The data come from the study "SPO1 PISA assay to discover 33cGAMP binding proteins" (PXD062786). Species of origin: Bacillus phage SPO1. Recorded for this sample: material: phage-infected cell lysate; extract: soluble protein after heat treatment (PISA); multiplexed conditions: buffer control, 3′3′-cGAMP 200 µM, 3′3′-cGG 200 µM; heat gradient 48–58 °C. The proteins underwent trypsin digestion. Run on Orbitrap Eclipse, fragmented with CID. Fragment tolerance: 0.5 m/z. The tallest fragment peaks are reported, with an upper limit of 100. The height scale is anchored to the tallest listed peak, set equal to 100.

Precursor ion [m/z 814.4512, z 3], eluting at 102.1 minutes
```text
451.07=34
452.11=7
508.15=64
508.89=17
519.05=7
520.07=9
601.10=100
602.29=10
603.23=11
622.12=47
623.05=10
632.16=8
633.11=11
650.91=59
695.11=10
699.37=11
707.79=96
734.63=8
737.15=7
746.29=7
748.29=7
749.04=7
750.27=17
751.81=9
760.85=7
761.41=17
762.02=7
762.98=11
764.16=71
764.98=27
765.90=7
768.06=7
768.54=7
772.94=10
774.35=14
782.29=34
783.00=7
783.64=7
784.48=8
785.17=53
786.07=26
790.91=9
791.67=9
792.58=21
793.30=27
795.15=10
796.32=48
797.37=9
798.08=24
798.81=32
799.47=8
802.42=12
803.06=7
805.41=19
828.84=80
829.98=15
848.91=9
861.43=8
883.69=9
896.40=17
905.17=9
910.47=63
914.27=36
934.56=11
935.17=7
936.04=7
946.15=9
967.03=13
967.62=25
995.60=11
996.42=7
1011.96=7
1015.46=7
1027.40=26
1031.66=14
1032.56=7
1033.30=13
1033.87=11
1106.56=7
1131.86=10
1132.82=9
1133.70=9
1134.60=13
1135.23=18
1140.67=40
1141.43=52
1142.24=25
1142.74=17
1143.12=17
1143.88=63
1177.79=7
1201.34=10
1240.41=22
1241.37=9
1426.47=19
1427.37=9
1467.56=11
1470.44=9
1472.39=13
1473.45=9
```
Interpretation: [TMTpro]-K[TMTpro]YDADVNLEYNGK[TMTpro] (high)
Modifications: a TMTpro tag on the N-terminus, a TMTpro tag on K1 and a TMTpro tag on K13
Formula: C91[13C]21H176N20[15N]6O33
Theoretical neutral mass: 2440.3420 Da
Cleavages seen: 9 of 12
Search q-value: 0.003
Neutral mass: 2440.332 Da
Order taken from the database: K1-D3, A4-D5
Labelled peaks: b5^2 at 601.10, b7^2 at 707.79, b9^2 at 828.84, b8^2 at 764.16, y2 at 508.15, b10^2 at 910.47, b6^2 at 650.91, y4 at 785.17, y7 at 1141.43, y3 at 622.12, y5 at 914.27, y1 at 451.07, y4 M+1 at 786.07, y6 at 1027.40, y7 M+1 at 1142.24, b11^2 at 967.62, y8 at 1240.41, y10 at 1426.47, y3 M+1 at 623.05, y10 M+1 at 1427.37, y8 M+1 at 1241.37, y1 M+1 at 452.11, b3 at 1015.46